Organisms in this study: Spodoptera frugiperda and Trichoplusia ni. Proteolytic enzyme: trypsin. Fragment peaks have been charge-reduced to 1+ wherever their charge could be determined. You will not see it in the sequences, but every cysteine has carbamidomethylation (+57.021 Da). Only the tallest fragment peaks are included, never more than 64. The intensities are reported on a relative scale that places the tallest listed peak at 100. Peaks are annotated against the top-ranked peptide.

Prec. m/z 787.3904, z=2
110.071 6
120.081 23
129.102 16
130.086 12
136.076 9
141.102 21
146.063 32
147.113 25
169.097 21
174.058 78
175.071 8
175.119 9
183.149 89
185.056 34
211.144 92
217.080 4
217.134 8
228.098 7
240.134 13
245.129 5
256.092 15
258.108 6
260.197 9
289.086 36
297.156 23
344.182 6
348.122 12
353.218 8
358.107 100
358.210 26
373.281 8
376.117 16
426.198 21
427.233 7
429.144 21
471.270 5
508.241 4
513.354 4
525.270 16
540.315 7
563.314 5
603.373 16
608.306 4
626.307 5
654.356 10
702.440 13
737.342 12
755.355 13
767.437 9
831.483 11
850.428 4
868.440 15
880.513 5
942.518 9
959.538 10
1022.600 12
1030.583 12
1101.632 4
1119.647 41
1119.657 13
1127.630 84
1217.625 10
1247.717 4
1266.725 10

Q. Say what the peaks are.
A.
147.113: y1
260.197: y2
373.281: y3
603.373: y5
702.440: y6
831.483: y7
959.538: y8
1030.583: y9
1127.630: y10
174.058: b1
289.086: b2
376.117: b3
129.102: y1-H2O
130.086: y1-NH3
942.518: y8-NH3
471.270: y8-H2O++
358.107: b3-H2O
429.144: b4-H2O
146.063: a1
348.122: a3
141.102: AP-CO internal
169.097: AP internal
240.134: APA internal
258.108: QE internal
297.156: PAQ internal
344.182: TEL internal
426.198: PAQE internal
525.270: PAQEV internal

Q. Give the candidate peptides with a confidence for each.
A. (ac)-MDSAPAQEVTELLK (secure)

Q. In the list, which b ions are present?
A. b1, b2 and b3.

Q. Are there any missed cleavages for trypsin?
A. None were missed.

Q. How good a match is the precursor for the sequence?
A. m/z calculated: 787.3925. Resulting error: -2.7 ppm.